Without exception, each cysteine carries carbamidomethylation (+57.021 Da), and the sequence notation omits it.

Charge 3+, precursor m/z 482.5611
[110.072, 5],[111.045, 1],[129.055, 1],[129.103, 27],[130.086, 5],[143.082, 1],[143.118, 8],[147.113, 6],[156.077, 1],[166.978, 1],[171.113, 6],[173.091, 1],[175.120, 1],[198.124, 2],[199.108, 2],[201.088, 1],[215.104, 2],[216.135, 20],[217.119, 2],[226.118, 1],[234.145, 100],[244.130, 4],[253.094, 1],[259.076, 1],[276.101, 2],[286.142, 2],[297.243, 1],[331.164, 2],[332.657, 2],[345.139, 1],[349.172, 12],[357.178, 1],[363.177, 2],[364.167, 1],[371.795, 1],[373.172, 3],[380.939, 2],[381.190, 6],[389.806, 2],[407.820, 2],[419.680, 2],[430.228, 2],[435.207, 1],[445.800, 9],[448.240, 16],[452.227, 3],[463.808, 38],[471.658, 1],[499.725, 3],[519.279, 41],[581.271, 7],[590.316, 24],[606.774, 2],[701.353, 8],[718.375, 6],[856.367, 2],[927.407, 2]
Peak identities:
147.113 → y1 +K
234.145 → y2 +S
349.172 → y3 +D
448.240 → y4 +V
519.279 → y5 +A
590.316 → y6 +A
718.375 → y7 +Q
244.130 → b2 +KD
381.190 → b3 +H
452.227 → b4 +A
581.271 → b5 +E
856.367 → b7 +M[Oxidation]Q
927.407 → b8 +A
499.725 → b9^2+ +A
606.774 → b11^2+ +VD
129.103 → y1-H2O
130.086 → y1-NH3
217.119 → y2-NH3
331.164 → y3-H2O
430.228 → y4-H2O
701.353 → y7-NH3
226.118 → b2-H2O
363.177 → b3-H2O
364.167 → b3-NH3
419.680 → b7-H2O^2+
216.135 → a2
143.082 → int AA
143.118 → int AV-CO
171.113 → int AV
173.091 → int AE-CO
201.088 → int AE
215.104 → int VD
253.094 → int DH
276.101 → int M[Oxidation]Q
286.142 → int AVD
357.178 → int AAVD
373.172 → int AVDS
110.072 → immonium H
Hits: {"KDHAEM[Oxidation]QAAVDSK": "almost certain, 99%"}
PTMs: oxidation on M6 | Chemical formula: C58H96N18O23S | Precursor mass error: -0.1 ppm | Matched intensity: 82% | Bonds covered: 11 of 12

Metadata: Taxon: Homo sapiens. The peptides result from digestion with trypsin. The method of fragmentation was HCD.